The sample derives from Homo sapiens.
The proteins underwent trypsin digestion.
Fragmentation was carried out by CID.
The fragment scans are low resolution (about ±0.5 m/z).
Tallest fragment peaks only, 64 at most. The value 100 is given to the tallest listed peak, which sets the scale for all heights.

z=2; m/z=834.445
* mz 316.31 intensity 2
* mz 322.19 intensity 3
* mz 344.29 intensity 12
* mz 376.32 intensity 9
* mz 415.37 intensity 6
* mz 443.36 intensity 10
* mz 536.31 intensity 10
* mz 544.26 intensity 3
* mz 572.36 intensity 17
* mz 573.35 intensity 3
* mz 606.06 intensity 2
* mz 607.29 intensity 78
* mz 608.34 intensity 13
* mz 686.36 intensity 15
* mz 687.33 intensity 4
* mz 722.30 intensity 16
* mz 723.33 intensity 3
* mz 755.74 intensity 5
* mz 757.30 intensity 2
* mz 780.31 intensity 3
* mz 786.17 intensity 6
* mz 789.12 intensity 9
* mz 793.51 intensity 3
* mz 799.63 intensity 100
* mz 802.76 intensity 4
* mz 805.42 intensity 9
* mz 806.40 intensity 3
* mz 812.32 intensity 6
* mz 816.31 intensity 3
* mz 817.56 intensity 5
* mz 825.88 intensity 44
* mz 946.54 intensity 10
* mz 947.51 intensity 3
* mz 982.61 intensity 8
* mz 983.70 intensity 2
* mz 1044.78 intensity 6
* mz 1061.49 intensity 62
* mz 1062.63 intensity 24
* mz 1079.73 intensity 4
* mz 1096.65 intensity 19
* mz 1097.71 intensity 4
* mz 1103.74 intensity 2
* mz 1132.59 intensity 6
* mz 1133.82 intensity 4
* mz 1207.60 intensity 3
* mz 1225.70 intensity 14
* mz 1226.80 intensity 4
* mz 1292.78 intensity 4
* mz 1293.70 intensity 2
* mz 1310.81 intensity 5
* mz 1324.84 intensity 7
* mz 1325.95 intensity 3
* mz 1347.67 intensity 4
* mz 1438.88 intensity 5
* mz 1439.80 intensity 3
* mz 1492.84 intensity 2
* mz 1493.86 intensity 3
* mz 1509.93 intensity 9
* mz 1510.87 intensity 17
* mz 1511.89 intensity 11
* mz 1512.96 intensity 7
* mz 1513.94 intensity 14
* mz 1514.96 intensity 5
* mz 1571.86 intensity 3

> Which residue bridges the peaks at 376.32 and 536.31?
Spacing 159.99 -> cysteine (C) with carbamidomethylation, residue mass 160.03.

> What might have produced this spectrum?
* (tmt)-NVENFLDAC(cam)K(tmt) (99%)

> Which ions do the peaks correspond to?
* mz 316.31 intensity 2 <a1>
* mz 322.19 intensity 3 <none>
* mz 344.29 intensity 12 <b1>
* mz 376.32 intensity 9 <y1>
* mz 415.37 intensity 6 <a2>
* mz 443.36 intensity 10 <b2>
* mz 536.31 intensity 10 <y2>
* mz 544.26 intensity 3 <none>
* mz 572.36 intensity 17 <b3>
* mz 573.35 intensity 3 <b3 iso1>
* mz 606.06 intensity 2 <none>
* mz 607.29 intensity 78 <y3>
* mz 608.34 intensity 13 <y3 iso1>
* mz 686.36 intensity 15 <b4>
* mz 687.33 intensity 4 <b4 iso1>
* mz 722.30 intensity 16 <y4>
* mz 723.33 intensity 3 <y4 iso1>
* mz 755.74 intensity 5 <none>
* mz 757.30 intensity 2 <none>
* mz 780.31 intensity 3 <none>
* mz 786.17 intensity 6 <none>
* mz 789.12 intensity 9 <none>
* mz 793.51 intensity 3 <none>
* mz 799.63 intensity 100 <none>
* mz 802.76 intensity 4 <none>
* mz 805.42 intensity 9 <a5>
* mz 806.40 intensity 3 <none>
* mz 812.32 intensity 6 <none>
* mz 816.31 intensity 3 <none>
* mz 817.56 intensity 5 <y5-H2O>
* mz 825.88 intensity 44 <precursor-H2O 2+>
* mz 946.54 intensity 10 <b6>
* mz 947.51 intensity 3 <b6 iso1>
* mz 982.61 intensity 8 <y6>
* mz 983.70 intensity 2 <y6 iso1>
* mz 1044.78 intensity 6 <none>
* mz 1061.49 intensity 62 <b7>
* mz 1062.63 intensity 24 <b7 iso1>
* mz 1079.73 intensity 4 <none>
* mz 1096.65 intensity 19 <y7>
* mz 1097.71 intensity 4 <y7 iso1>
* mz 1103.74 intensity 2 <none>
* mz 1132.59 intensity 6 <b8>
* mz 1133.82 intensity 4 <none>
* mz 1207.60 intensity 3 <y8-H2O>
* mz 1225.70 intensity 14 <y8>
* mz 1226.80 intensity 4 <y8 iso1>
* mz 1292.78 intensity 4 <b9>
* mz 1293.70 intensity 2 <b9 iso1>
* mz 1310.81 intensity 5 <none>
* mz 1324.84 intensity 7 <y9>
* mz 1325.95 intensity 3 <y9 iso1>
* mz 1347.67 intensity 4 <none>
* mz 1438.88 intensity 5 <none>
* mz 1439.80 intensity 3 <none>
* mz 1492.84 intensity 2 <none>
* mz 1493.86 intensity 3 <none>
* mz 1509.93 intensity 9 <none>
* mz 1510.87 intensity 17 <none>
* mz 1511.89 intensity 11 <none>
* mz 1512.96 intensity 7 <none>
* mz 1513.94 intensity 14 <none>
* mz 1514.96 intensity 5 <none>
* mz 1571.86 intensity 3 <none>